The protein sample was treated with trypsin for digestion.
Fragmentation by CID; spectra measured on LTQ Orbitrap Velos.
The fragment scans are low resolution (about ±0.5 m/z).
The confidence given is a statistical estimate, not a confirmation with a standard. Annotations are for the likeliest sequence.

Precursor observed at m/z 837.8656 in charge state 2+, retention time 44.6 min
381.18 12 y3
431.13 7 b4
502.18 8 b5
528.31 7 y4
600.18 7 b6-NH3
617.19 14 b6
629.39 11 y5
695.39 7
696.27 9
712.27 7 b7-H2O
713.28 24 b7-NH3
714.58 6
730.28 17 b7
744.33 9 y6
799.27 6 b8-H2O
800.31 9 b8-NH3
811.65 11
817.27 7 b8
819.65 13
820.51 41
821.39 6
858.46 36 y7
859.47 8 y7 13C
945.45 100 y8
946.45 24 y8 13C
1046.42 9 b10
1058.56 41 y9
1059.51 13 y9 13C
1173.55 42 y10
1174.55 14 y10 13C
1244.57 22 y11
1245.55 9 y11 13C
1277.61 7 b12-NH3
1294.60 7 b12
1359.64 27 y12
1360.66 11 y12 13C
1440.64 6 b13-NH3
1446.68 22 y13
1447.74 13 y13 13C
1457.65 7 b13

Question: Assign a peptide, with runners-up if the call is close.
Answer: NNSDADLSNDTFYAK - confident

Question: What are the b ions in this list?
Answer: b4, b5, b6, b7, b8, b10, b12 and b13.